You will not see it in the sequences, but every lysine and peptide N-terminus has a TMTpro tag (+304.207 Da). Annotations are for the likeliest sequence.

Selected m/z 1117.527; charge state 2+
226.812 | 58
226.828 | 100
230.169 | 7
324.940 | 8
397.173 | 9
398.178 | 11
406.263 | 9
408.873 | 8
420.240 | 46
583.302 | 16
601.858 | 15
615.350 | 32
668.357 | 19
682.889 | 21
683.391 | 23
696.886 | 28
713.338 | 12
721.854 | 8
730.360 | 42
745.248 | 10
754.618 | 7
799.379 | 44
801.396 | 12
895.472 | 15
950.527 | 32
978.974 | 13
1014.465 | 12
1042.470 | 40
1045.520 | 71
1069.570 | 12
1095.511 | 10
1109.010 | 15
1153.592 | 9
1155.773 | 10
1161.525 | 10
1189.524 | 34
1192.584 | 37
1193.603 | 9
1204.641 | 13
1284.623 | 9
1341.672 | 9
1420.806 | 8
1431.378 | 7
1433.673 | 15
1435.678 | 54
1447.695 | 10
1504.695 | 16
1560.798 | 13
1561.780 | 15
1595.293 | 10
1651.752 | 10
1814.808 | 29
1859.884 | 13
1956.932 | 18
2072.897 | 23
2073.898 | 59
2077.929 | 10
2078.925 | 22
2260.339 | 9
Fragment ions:
mz,ion
730.360,y6+
801.396,y7+
1045.520,y9+
1192.584,y10+
1435.678,y12+
1651.752,y14+
1814.808,y15+
420.240,b1+
583.302,b2+
799.379,b4+
1042.470,b6+
1189.524,b7+
1433.673,b9+
1504.695,b10+
713.338,y6-NH3+
1014.465,a6+
1109.010,precursor-NH3++
398.178,PNW internal
Potential peptides:
- DYTDNEFPFAPNWTGR, probability 90%
Chemical formula: C96[13C]7H141N23[15N]2O31 | Calculated mass: 2233.0401 Da | Matched intensity: 41% | Bonds covered: 7 of 15 | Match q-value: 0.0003 | Order not shown by the fragments: T3-D4, N5-E6, P8-F9, P11-R16

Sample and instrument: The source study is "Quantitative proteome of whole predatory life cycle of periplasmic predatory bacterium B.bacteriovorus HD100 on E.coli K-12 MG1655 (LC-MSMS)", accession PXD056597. Origin (species): Bdellovibrio bacteriovorus HD100. The protease here was trypsin. Instrument of acquisition: Orbitrap Fusion Lumos.